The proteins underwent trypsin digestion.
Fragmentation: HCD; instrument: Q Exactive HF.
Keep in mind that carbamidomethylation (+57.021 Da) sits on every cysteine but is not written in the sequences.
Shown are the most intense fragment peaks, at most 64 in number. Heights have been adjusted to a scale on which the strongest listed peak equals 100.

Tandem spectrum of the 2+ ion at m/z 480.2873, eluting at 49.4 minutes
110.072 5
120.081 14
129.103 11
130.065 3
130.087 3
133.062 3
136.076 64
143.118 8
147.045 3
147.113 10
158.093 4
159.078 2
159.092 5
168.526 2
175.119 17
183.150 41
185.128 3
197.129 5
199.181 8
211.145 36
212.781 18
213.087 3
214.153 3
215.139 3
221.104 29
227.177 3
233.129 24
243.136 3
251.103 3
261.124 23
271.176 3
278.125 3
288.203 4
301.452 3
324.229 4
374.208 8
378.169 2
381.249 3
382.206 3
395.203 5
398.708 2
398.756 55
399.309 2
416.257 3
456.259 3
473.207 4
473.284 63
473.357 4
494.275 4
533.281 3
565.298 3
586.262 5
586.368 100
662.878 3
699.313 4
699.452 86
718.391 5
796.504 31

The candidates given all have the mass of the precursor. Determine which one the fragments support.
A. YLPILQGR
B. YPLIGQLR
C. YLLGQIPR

The answer is B, YPLIGQLR. Matched b and y ions per candidate: 6 for A, 9 for B and 3 for C.

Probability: 99%
Fragment assignments: y1 +R 175.12, y2 +L 288.20, y4 +GQ 473.28, y5 +I 586.37, y6 +L 699.45, y7 +P 796.50, y7 2+ 398.76, b2 +YP 261.12, b3 +L 374.21, y1-NH3 158.09, y2-NH3 271.18, y4-NH3 456.26, a2 233.13, int PL-CO 183.15, int LI-CO 199.18, int PL 211.15, int LI 227.18, int PLI 324.23, int PLIG 381.25, immonium Y 136.08